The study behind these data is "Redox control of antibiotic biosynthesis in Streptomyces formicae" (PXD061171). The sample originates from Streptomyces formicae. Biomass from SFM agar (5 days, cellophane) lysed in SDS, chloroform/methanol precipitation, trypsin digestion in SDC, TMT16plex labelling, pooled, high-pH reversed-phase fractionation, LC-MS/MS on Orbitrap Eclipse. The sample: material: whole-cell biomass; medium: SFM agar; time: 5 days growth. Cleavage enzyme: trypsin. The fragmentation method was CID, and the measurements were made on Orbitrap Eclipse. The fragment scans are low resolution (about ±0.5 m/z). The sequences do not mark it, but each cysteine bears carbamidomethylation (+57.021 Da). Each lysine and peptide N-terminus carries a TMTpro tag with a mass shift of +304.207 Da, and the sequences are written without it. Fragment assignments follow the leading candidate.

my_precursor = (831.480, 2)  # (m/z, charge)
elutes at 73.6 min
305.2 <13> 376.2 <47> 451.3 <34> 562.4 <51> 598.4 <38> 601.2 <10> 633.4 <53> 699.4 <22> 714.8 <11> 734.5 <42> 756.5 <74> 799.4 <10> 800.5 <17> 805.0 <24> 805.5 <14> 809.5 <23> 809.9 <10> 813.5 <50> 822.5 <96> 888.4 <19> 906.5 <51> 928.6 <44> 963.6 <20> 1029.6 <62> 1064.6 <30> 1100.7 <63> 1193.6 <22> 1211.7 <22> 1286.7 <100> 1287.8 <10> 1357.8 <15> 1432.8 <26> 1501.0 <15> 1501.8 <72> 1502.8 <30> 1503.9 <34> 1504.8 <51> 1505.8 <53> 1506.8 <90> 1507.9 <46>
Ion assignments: [(376.2, "b(1)"), (451.3, "y(1)"), (562.4, "b(2)"), (598.4, "y(2)"), (633.4, "b(3)"), (699.4, "y(3)"), (734.5, "b(4)"), (756.5, "y(4)"), (809.5, "y(5)-H2O"), (822.5, "prec-H2O(2+)"), (888.4, "b(6)-H2O"), (906.5, "b(6)"), (928.6, "y(6)"), (963.6, "b(7)"), (1029.6, "y(7)"), (1064.6, "b(8)"), (1100.7, "y(8)"), (1193.6, "b(9)-H2O"), (1211.7, "b(9)"), (1286.7, "y(9)"), (1287.8, "y(9) M+1")]
Top candidate: AWATTAGTFK [very high]
Chemical formula: C65[13C]14H122N14[15N]4O20
Intensity explained: 61%
Bond coverage: 8 of 9
Protein match: Cholesterol esterase (KY5_5546, A0A291QGF0)
Position in protein: 181-190
Protein's organism: Streptomyces formicae